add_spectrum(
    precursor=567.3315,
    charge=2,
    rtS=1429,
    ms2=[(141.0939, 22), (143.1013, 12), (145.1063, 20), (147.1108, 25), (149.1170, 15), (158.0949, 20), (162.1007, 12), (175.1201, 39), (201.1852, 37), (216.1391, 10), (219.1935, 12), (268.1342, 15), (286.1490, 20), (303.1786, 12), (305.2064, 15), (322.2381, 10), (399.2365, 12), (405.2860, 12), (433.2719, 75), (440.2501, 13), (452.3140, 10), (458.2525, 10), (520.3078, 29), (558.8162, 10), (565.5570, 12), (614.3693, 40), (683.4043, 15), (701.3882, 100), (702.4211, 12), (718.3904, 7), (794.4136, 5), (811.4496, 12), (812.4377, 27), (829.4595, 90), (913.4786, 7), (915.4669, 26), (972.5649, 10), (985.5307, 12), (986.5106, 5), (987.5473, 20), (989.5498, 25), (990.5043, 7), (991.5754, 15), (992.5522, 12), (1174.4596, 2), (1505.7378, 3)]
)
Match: (itraq8)-QSPTLQR (very likely)
Modifications: an iTRAQ 8-plex tag on the N-terminus
Bonds covered: 5 of 6
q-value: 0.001
Order taken from the database: P3-T4
Marked peaks: 175.12: y1; 303.18: y2; 614.37: y5; 701.39: y6; 433.27: b1; 520.31: b2; 718.39: b4; 158.09: y1-17; 286.15: y2-17; 399.24: y3-17; 558.82: precursor-17(2+); 440.25: internal PTLQ

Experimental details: Sample organism: Homo sapiens. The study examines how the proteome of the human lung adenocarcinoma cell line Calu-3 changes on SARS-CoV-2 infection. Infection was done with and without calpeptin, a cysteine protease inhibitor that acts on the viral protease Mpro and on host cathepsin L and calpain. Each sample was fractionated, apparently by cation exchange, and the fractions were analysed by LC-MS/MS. The sample: strain: Calu-3; material: cells. Digestion enzyme: trypsin. Spectra from TripleTOF 5600.